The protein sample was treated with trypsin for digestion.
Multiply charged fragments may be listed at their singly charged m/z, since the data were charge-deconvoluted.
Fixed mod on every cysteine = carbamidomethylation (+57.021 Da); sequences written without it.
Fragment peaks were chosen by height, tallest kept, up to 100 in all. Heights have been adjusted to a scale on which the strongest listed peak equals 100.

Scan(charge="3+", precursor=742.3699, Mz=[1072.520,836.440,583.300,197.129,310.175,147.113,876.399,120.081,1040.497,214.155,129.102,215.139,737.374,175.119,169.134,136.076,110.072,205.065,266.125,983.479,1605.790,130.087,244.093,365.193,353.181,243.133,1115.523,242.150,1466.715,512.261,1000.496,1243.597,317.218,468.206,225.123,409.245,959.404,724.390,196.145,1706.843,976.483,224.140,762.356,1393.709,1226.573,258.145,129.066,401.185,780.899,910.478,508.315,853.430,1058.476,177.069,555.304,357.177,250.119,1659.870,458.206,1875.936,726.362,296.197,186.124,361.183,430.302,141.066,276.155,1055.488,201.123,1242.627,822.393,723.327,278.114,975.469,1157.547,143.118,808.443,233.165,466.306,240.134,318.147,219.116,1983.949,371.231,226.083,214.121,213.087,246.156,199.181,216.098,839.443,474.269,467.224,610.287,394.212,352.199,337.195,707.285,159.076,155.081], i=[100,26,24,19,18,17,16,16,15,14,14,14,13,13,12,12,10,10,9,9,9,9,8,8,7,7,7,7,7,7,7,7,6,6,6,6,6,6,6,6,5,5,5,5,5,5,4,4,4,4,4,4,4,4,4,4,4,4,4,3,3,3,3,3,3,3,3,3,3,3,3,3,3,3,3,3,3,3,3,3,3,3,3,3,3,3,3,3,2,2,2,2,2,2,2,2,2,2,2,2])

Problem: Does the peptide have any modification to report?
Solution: Yes, the peptide carries oxidation on M10.

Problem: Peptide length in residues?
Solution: Residue count: 21.

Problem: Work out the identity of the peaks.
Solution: 175.119 y_1, 361.183 y_3, 474.269 y_4, 762.356 y_6, 876.399 y_7, 975.469 y_8, 1072.520 y_9, 1242.627 y_11, 129.066 b_2, 266.125 b_3, 365.193 b_4, 512.261 b_5, 583.300 b_6, 737.374 b_8, 836.440 b_9, 983.479 b_10, 1040.497 b_11, 1055.488 y_9-NH3, 555.304 a_6, 808.443 a_9, 155.081 internal-PG, 169.134 internal-PV-CO, 177.069 internal-M[Oxidation]G-CO, 197.129 internal-PV, 205.065 internal-M[Oxidation]G, 214.155 internal-QL-CO, 242.150 internal-QL, 318.147 internal-M[Oxidation]GL, 401.185 internal-PGVM[Oxidation], 458.206 internal-PGVM[Oxidation]G, 110.072 Imm-H, 120.081 Imm-F

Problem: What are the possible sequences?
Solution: GAHVFAPGVM[Oxidation]GLPVNCQLGER
Estimated probability: 99%

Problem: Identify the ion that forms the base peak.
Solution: The peak at m/z 1072.520 comes from y_9, that is, the last 9 residues (PVNCQLGER), charge 1+.

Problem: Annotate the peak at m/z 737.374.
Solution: You are looking at b_8 at m/z 737.374, which corresponds to the first 8 residues (GAHVFAPG), charge 1+.

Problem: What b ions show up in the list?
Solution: b2, b3, b4, b5, b6, b8, b9, b10 and b11.

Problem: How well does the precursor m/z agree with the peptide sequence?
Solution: The expected m/z is 742.3700, making the error -0.1 ppm.